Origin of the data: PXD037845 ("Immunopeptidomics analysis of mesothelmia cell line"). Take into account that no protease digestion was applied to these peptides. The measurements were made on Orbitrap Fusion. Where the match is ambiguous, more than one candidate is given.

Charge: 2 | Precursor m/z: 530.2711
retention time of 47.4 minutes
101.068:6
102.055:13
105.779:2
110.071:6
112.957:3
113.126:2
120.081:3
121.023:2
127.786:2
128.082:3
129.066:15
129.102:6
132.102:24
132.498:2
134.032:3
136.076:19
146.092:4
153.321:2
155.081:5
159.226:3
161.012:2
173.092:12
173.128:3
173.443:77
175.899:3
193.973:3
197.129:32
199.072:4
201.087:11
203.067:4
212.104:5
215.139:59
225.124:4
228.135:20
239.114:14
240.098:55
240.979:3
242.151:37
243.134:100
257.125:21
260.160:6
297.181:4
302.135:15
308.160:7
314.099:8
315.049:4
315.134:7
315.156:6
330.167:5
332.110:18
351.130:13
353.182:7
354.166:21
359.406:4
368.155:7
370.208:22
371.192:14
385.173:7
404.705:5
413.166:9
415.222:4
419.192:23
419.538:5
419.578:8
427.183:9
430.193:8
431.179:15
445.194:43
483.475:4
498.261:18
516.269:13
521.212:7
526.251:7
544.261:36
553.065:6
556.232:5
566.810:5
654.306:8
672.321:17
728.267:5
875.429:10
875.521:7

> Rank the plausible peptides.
{"LESDVQQQL": 0.99}

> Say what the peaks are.
imm. E: 102.055
y1+: 132.102
a2+: 215.139
b2-H2O+: 225.124
y2-H2O+: 242.151
b2+: 243.134
y2+: 260.160
int. SDV: 302.135
int. ESD-H2O: 314.099
b3+: 330.167
int. ESD: 332.110
y3-H2O+: 370.208
y3-NH3+: 371.192
b4-H2O+: 427.183
int. SDVQ: 430.193
int. ESDV: 431.179
b4+: 445.194
a5+: 516.269
b5-H2O+: 526.251
b5+: 544.261
b6-H2O+: 654.306
b6+: 672.321

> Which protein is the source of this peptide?
Ubiquitin carboxyl-terminal hydrolase 24 (USP24, Q9UPU5), residues 763 to 771.

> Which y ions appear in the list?
y1 and y2.